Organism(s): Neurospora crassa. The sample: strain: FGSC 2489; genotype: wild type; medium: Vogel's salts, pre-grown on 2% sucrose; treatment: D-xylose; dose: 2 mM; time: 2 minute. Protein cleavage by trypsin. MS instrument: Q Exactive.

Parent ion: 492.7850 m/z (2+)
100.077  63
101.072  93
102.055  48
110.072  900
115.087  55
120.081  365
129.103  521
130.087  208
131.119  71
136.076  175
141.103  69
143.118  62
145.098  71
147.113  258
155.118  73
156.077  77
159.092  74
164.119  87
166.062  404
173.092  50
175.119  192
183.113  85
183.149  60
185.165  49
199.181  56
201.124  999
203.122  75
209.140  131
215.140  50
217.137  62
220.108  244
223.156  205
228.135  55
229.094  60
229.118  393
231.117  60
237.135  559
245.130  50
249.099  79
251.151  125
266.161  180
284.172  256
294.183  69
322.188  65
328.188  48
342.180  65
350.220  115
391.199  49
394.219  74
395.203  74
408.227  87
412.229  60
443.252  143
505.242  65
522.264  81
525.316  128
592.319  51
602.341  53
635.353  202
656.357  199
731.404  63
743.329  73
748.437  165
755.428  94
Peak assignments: y1 = 147.113, y2 = 294.183, y3 = 408.227, y4 = 522.264, y5 = 635.353, y6 = 748.437, y7^2 = 443.252, b2 = 237.135, b3 = 350.220, y1-18 = 129.103, y1-17 = 130.087, y3-17 = 391.199, y4-17 = 505.242, y6-17 = 731.404, a2 = 209.140, int LNN = 342.180, imm(H) = 110.072, imm(F) = 120.081
Best match: VHILNNFK (prob. 99%)
Formula: C46H73N13O11 | Calculated mass: 983.5553 Da | Intensity explained: 41% | Backbone bonds with an ion: 7 of 7 | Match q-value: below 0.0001 | Protein match: Thiosulfate sulfurtransferase (NCU06017, Q7S3W5) | Protein positions: 153-160 | Protein's organism: Neurospora crassa | Measured neutral mass: 983.555 Da | Residues the ladder does not order: none